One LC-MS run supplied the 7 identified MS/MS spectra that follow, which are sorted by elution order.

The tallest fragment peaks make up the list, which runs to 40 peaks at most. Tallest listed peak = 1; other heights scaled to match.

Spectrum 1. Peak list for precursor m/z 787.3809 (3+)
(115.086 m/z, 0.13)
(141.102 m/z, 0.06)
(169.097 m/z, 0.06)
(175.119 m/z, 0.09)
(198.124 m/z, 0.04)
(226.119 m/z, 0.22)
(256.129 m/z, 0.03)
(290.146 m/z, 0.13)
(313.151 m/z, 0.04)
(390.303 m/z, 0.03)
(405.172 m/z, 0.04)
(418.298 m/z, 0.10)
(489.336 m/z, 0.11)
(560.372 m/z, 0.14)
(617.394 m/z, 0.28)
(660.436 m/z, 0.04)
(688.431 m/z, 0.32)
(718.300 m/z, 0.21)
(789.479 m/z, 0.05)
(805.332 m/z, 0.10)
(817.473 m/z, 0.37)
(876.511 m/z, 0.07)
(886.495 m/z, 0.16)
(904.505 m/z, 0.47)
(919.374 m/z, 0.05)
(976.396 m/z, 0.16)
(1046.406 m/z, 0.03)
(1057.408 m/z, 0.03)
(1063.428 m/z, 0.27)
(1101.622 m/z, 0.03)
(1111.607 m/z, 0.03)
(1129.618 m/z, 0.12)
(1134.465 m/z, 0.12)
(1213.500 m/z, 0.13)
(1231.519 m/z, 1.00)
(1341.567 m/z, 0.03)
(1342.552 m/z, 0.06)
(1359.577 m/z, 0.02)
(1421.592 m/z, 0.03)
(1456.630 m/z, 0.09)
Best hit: [TMTpro]-LAAGAESPQPASGNSPSEDDR
Estimated confidence: near certain
Also possible: -
Molecular formula: C90[13C]7H155N27[15N]2O39; Theoretical neutral mass: 2359.1213 Da; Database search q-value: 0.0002; Observed mass: 2359.121 Da
Identified fragments:
175.12: y1
290.15: y2
405.17: y3
718.30: y6
805.33: y7
919.37: y8
976.40: y9
1063.43: y10
1134.47: y11
1231.52: y12
1359.58: y13
1456.63: y14
418.30: b1
489.34: b2
560.37: b3
617.39: b4
688.43: b5
817.47: b6
904.51: b7
1129.62: b9
1046.41: y10-NH3
1213.50: y12-H2O
1341.57: y13-H2O
1342.55: y13-NH3
886.50: b7-H2O
1111.61: b9-H2O
390.30: a1
660.44: a5
789.48: a6
876.51: a7
1101.62: a9
141.10: internal-PA-CO
169.10: internal-PA
198.12: internal-PQ-CO
226.12: internal-PQ
256.13: internal-PAS
313.15: internal-SPQ

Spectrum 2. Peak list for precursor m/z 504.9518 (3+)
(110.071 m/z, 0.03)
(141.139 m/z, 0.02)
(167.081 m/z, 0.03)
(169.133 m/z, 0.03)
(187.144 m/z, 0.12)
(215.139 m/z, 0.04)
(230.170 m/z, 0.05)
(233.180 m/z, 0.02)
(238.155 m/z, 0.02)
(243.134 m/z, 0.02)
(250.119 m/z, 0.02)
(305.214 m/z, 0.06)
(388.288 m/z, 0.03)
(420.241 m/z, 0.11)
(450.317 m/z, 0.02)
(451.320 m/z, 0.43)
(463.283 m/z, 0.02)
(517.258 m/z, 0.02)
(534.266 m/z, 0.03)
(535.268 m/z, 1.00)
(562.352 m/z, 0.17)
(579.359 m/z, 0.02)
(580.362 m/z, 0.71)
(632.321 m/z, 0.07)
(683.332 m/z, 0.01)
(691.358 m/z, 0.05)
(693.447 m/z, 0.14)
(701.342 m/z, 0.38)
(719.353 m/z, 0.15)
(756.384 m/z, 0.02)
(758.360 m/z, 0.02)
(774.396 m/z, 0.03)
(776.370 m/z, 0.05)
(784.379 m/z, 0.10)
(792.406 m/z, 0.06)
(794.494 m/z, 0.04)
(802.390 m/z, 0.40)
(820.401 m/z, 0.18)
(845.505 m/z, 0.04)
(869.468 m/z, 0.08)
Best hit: [TMTpro]-DDPSTIEK[TMTpro]
Estimated confidence: near certain
Also possible: -
Molecular formula: C53[13C]14H111N11[15N]4O23; Theoretical neutral mass: 1511.8328 Da; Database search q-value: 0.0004; Observed mass: 1511.834 Da
Identified fragments:
451.32: y1
580.36: y2
693.45: y3
794.49: y4
420.24: b1
535.27: b2
632.32: b3
719.35: b4
820.40: b5
562.35: y2-H2O
517.26: b2-H2O
701.34: b4-H2O
802.39: b5-H2O
691.36: a4
792.41: a5
187.14: internal-TI-CO
215.14: internal-TI
243.13: internal-IE
305.21: whole tag

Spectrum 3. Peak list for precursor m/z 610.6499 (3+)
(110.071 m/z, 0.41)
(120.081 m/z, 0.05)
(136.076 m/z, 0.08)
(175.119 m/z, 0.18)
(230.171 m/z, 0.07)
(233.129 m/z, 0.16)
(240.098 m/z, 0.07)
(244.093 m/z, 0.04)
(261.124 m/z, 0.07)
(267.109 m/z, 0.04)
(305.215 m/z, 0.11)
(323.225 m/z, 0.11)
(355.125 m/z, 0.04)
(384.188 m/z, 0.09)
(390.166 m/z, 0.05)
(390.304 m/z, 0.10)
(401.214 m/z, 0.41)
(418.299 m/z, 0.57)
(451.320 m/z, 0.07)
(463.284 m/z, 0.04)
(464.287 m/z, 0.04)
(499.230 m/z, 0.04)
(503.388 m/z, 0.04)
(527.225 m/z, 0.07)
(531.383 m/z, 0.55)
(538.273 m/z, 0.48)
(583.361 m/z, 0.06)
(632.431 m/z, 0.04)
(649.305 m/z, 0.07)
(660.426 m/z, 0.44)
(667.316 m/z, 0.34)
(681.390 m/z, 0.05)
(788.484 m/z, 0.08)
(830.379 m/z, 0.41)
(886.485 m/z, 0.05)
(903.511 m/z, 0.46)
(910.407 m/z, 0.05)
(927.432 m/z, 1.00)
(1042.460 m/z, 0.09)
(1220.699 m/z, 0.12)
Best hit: [TMTpro]-LIEQDPYEHPER
Estimated confidence: near certain
Also possible: -
Molecular formula: C75[13C]7H125N19[15N]2O26; Theoretical neutral mass: 1828.9280 Da; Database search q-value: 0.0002; Observed mass: 1828.928 Da
Identified fragments:
175.12: y1
401.21: y3
538.27: y4
667.32: y5
830.38: y6
927.43: y7
1042.46: y8
418.30: b1
531.38: b2
660.43: b3
788.48: b4
903.51: b5
384.19: y3-NH3
261.12: y4-NH3++
649.31: y5-H2O
910.41: y7-NH3
886.49: b5-NH3
390.30: a1
503.39: a2
632.43: a3
244.09: internal-QD
267.11: internal-EH
390.17: internal-PYE
527.23: internal-PYEH
110.07: immonium H
136.08: immonium Y
305.22: whole tag

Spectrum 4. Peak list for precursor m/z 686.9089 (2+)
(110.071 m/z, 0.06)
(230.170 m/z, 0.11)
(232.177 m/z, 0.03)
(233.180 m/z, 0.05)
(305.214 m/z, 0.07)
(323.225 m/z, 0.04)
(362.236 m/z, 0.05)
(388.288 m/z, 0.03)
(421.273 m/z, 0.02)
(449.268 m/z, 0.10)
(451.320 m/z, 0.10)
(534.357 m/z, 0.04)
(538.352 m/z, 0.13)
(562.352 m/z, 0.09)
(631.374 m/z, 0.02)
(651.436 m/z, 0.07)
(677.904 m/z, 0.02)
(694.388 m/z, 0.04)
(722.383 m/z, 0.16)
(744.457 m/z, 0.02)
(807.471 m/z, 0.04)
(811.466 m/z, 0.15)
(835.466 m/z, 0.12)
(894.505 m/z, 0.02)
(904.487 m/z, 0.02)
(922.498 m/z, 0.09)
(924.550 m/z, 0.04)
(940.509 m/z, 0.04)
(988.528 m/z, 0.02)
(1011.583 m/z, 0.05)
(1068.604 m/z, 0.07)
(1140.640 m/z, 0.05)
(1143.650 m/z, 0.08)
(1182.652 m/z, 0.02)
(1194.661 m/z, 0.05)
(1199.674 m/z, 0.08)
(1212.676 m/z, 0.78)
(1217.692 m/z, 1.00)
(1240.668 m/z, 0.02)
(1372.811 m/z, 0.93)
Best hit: [TMTpro]-GSIC[Carbamidomethyl]LSK[TMTpro]
Estimated confidence: near certain
Also possible: -
Molecular formula: C47[13C]14H107N11[15N]4O17S; Theoretical neutral mass: 1371.8041 Da; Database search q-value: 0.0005; Observed mass: 1371.803 Da
Identified fragments:
451.32: y1
538.35: y2
651.44: y3
811.47: y4
924.55: y5
1011.58: y6
362.24: b1
449.27: b2
562.35: b3
722.38: b4
835.47: b5
922.50: b6
904.49: b6-H2O
421.27: a2
534.36: a3
694.39: a4
807.47: a5
894.51: a6
677.90: prec-H2O++
1372.81: prec
305.21: whole tag

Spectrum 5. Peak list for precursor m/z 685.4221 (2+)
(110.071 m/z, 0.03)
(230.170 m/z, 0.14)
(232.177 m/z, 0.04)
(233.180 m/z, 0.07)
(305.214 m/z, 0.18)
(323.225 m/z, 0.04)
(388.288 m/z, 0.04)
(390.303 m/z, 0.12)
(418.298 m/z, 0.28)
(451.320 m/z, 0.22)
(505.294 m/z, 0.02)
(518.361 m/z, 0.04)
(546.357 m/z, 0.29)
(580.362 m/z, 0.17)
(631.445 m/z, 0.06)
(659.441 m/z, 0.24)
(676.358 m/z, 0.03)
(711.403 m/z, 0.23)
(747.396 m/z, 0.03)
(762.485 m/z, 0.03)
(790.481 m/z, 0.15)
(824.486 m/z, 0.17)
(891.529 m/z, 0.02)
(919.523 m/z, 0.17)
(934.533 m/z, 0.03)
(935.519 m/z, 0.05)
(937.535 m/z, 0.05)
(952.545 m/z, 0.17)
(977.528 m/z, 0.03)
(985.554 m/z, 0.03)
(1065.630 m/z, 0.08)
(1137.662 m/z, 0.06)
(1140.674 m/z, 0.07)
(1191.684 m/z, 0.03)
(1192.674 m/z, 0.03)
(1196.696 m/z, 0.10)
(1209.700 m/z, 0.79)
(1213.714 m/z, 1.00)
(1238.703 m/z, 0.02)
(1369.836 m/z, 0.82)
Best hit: [TMTpro]-AGLLMEK[TMTpro]
Estimated confidence: very likely
Also possible: -
Molecular formula: C49[13C]14H110N10[15N]4O16S; Theoretical neutral mass: 1368.8296 Da; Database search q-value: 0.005; Observed mass: 1368.830 Da
Identified fragments:
451.32: y1
580.36: y2
711.40: y3
824.49: y4
546.36: b3
659.44: b4
790.48: b5
919.52: b6
518.36: a3
631.45: a4
762.49: a5
891.53: a6
1369.84: prec
305.21: whole tag

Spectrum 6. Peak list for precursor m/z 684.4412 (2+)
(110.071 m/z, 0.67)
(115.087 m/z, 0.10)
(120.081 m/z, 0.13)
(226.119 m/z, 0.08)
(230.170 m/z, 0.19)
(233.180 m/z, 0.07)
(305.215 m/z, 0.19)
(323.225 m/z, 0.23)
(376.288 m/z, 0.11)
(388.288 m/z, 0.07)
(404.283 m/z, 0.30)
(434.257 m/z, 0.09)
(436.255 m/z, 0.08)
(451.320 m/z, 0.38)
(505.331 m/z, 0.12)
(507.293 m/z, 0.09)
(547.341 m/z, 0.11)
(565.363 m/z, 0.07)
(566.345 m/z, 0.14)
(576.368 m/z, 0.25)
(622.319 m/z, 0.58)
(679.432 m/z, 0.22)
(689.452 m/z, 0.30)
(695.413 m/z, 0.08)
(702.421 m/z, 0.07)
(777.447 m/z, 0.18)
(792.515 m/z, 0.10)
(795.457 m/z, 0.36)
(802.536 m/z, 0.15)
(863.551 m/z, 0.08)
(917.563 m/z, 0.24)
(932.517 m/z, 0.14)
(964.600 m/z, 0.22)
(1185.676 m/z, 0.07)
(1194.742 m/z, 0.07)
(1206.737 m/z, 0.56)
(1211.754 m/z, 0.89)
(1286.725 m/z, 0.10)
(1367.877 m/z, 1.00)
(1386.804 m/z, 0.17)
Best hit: [TMTpro]-VTAILDK[TMTpro]
Estimated confidence: near certain
Also possible: -
Molecular formula: C50[13C]14H112N10[15N]4O17; Theoretical neutral mass: 1366.8681 Da; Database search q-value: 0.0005; Observed mass: 1366.868 Da
Identified fragments:
451.32: y1
566.35: y2
679.43: y3
792.52: y4
863.55: y5
964.60: y6
404.28: b1
505.33: b2
576.37: b3
689.45: b4
802.54: b5
917.56: b6
376.29: a1
1367.88: prec
305.22: whole tag

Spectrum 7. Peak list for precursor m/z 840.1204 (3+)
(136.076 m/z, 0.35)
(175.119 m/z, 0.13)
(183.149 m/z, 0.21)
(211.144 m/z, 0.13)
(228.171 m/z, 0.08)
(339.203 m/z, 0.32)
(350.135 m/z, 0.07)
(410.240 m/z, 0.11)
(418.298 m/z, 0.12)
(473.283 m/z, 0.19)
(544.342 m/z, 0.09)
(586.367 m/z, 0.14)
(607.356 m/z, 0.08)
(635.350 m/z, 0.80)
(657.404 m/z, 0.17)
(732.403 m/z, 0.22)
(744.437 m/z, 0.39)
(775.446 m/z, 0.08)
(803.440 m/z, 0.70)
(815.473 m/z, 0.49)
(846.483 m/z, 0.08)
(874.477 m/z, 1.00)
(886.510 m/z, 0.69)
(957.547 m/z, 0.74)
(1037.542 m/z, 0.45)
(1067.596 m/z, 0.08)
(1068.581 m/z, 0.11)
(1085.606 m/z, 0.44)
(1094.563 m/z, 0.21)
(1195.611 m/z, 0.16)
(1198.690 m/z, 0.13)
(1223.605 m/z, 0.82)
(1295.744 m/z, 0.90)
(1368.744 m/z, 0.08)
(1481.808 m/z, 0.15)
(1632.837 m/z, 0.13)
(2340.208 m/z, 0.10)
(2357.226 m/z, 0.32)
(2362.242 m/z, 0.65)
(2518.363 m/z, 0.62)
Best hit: [TMTpro]-LGC[Carbamidomethyl]PAAYGEPLQAAASALGAAVR
Estimated confidence: near certain
Also possible: -
Molecular formula: C104[13C]7H181N29[15N]2O33S; Theoretical neutral mass: 2517.3334 Da; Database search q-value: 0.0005; Observed mass: 2517.339 Da
Identified fragments:
175.12: y1
473.28: y5
586.37: y6
657.40: y7
744.44: y8
815.47: y9
886.51: y10
957.55: y11
1085.61: y12
1198.69: y13
1295.74: y14
1481.81: y16
418.30: b1
635.35: b3
732.40: b4
803.44: b5
874.48: b6
1037.54: b7
1094.56: b8
1223.61: b9
1632.84: b13
1067.60: y12-H2O
1068.58: y12-NH3
607.36: a3
775.45: a5
846.48: a6
1195.61: a9
183.15: internal-PL-CO
211.14: internal-PL
339.20: internal-PLQ
350.14: internal-YGE
410.24: internal-PLQA
136.08: immonium Y

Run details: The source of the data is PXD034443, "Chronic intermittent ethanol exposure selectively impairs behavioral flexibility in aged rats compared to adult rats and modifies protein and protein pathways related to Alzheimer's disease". Material from Rattus norvegicus was analysed. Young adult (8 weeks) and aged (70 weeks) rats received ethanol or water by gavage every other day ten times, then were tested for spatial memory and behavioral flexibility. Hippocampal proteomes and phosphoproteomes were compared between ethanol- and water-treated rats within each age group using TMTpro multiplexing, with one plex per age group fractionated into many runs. Conditions of this sample: material: hippocampus; time: young adult (8 weeks old at start); tmt mix: ethanol gavage and water gavage rats; fraction: 13. enzyme=trypsin. Instrument = Q Exactive HF.